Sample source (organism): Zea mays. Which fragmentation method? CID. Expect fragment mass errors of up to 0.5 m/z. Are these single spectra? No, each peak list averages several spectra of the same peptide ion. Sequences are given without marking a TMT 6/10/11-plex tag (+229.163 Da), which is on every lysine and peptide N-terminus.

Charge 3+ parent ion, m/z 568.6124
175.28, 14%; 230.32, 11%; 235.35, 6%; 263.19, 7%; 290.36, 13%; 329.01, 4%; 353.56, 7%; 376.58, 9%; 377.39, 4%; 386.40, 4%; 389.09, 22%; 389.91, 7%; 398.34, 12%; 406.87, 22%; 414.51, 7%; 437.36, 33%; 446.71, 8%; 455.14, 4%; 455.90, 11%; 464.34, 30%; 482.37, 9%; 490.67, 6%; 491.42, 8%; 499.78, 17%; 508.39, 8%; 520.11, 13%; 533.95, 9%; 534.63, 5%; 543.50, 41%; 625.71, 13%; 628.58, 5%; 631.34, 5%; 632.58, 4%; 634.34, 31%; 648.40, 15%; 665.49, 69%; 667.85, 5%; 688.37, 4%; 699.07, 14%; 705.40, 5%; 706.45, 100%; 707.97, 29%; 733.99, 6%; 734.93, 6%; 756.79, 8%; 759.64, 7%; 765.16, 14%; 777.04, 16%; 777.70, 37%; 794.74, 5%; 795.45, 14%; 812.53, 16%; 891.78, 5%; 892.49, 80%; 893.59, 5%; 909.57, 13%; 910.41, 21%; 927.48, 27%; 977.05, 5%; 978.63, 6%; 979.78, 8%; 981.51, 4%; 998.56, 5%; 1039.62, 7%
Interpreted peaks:
175.28	y1 +R
290.36	y2 +D
437.36	y3 +F
665.49	y5 +NN
812.53	y6 +F
406.87	y6++
927.48	y7 +D
464.34	y7++
998.56	y8 +A
499.78	y8++
414.51	b2 +AL
543.50	b3 +E
706.45	b4 +Y
777.70	b5 +A
892.49	b6 +D
1039.62	b7 +F
634.34	b9++ +NN
707.97	b10++ +F
648.40	y5-NH3
795.45	y6-NH3
909.57	y7-H2O
759.64	b5-H2O
625.71	b9-H2O++
699.07	b10-H2O++
386.40	a2
893.59	b6 iso1
Candidates:
- ALEYADFNNFDR (0.99)
PTMs: only the fixed ones | Calculated monoisotopic mass: 1702.8154 Da | Backbone bonds with an ion: 9 of 11